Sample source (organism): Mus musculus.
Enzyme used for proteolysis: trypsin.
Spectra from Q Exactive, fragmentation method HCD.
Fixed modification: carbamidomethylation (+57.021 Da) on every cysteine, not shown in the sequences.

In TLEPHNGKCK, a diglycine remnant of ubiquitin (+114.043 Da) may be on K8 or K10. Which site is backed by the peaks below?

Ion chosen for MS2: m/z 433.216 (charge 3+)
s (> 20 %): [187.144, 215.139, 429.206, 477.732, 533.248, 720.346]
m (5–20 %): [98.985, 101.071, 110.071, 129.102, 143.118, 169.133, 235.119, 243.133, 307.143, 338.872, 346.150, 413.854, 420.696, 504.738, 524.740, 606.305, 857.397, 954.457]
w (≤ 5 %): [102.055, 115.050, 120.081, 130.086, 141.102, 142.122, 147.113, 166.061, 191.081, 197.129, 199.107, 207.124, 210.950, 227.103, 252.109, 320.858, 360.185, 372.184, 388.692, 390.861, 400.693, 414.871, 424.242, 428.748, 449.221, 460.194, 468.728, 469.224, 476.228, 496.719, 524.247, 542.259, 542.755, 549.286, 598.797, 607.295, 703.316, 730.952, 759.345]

K8 bears the modification, and the peptide is TLEPHNGK[GG]CK. The site that agrees with y1 at 147.113 and y2 at 307.143 is K8 and not K10.

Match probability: 99%
Peaks accounted for: 102.06 imm. E, 110.07 imm. H, 129.10 y1-H2O, 130.09 y1-NH3, 147.11 y1, 187.14 a2, 197.13 b2-H2O, 199.11 internal EP-CO, 207.12 internal PH-CO, 215.14 b2, 227.10 internal EP, 235.12 internal PH, 243.13 internal LE, 252.11 internal HN, 307.14 y2, 420.70 y6-NH3^2+, 429.21 y6^2+, 460.19 internal GK[GG]C, 469.22 y7-NH3^2+, 477.73 y7^2+, 533.25 y8-H2O^2+, 542.26 y8^2+, 549.29 y3, 598.80 y9^2+, 606.31 y4, 703.32 y5-NH3, 720.35 y5, 857.40 y6, 954.46 y7